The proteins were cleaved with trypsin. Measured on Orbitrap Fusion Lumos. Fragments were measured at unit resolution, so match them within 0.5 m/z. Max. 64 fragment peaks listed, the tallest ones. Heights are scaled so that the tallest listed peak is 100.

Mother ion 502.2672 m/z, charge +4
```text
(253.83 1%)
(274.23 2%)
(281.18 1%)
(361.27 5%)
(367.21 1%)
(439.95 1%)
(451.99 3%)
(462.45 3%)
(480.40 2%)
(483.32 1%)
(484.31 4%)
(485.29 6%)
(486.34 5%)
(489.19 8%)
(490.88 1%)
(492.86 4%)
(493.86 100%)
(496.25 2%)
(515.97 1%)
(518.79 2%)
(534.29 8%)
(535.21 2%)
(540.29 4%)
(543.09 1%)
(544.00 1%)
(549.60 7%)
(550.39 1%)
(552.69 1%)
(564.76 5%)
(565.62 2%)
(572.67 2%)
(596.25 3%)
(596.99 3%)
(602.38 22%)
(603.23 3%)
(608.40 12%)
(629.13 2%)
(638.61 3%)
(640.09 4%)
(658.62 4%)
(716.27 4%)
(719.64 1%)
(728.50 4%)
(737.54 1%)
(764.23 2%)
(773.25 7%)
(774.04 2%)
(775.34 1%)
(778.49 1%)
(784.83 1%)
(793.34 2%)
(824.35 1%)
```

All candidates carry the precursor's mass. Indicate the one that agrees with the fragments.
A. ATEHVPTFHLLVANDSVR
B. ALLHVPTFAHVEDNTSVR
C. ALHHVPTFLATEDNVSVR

Option B: ALLHVPTFAHVEDNTSVR.

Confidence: very strong, 99%
Identified fragments: y16-H2O+++ or y16-NH3+++ 602.38, y16+++ 608.40, b5 534.29, y3 361.27, b12++ 658.62, y4 462.45, b5 isotope 535.21